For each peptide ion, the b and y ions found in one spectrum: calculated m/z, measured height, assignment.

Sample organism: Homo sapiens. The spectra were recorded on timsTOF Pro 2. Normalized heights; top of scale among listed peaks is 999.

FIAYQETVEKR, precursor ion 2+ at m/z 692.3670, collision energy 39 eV
	1123.574, 902 y(9)
	1081.520, 477 b(9)
	1052.537, 699 y(8)
	889.474, 495 y(7)
	761.415, 734 y(6)
	632.373, 548 y(5)
	531.325, 451 y(4)
	432.257, 566 y(3)
	332.197, 521 b(3)
	303.214, 566 y(2)
	261.160, 999 b(2)

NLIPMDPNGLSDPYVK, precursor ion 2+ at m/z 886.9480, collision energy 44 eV
	1527.715, 352 b(14)
	1432.678, 274 y(13)
	1204.584, 387 y(11)
	1152.572, 63 b(11)
	1089.557, 331 y(10)
	992.505, 338 y(9)
	821.440, 380 y(7)
	621.324, 169 y(5)
	569.312, 859 b(5)
	506.297, 535 y(4)
	438.271, 605 b(4)
	341.218, 999 b(3)
	228.134, 795 b(2)

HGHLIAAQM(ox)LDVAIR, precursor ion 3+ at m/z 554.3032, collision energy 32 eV
	1103.588, 228 y(10)
	1032.551, 191 y(9)
	975.483, 112 b(9)
	961.514, 203 y(8)
	833.455, 294 y(7)
	828.448, 203 b(8)
	700.389, 108 b(7)
	686.420, 999 y(6)
	651.835, 286 b(12)^2+
	629.352, 464 b(6)
	602.301, 286 b(11)^2+
	573.336, 551 y(5)
	558.315, 303 b(5)
	552.298, 332 y(10)^2+
	488.245, 456 b(9)^2+
	458.309, 477 y(4)
	445.231, 477 b(4)
	417.231, 352 y(7)^2+
	414.727, 896 b(8)^2+
	359.240, 282 y(3)
	350.698, 377 b(7)^2+
	332.147, 299 b(3)
	315.180, 319 b(6)^2+
	287.171, 245 y(5)^2+

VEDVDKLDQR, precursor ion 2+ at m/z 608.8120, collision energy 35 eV
	1117.548, 458 y(9)
	988.506, 673 y(8)
	914.447, 173 b(8)
	873.479, 402 y(7)
	774.410, 160 y(6)
	659.383, 479 y(5)
	531.289, 659 y(4)
	303.178, 999 y(2)

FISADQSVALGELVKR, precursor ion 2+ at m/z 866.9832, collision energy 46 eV
	1585.891, 572 y(15)
	1472.807, 437 y(14)
	1385.775, 458 y(13)
	1314.738, 406 y(12)
	1199.711, 94 y(11)
	1071.652, 541 y(10)
	1032.536, 437 b(10)
	984.620, 999 y(9)
	919.452, 614 b(9)
	885.552, 833 y(8)
	848.415, 510 b(8)
	814.515, 895 y(7)
	749.346, 593 b(7)
	701.430, 697 y(6)
	534.256, 583 b(5)
	515.366, 853 y(4)

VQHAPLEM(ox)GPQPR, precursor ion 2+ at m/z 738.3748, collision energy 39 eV
	1248.615, 235 y(11)
	1111.556, 877 y(10)
	1040.519, 601 y(9)
	922.445, 366 b(8)
	436.230, 682 b(4)
	365.193, 999 b(3)

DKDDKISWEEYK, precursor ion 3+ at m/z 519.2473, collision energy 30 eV
	1246.559, 264 b(10)
	1117.516, 236 b(9)
	988.473, 292 b(8)
	954.457, 522 y(7)
	841.373, 567 y(6)
	802.394, 999 b(7)
	754.341, 264 y(5)
	715.362, 326 b(6)
	656.806, 662 y(10)^2+
	623.783, 213 b(10)^2+
	602.278, 404 b(5)
	599.293, 415 y(9)^2+
	568.261, 387 y(4)
	559.262, 236 b(9)^2+
	541.779, 606 y(8)^2+
	474.183, 348 b(4)
	439.219, 275 y(3)
	359.156, 797 b(3)
	310.176, 337 y(2)
	244.129, 954 b(2)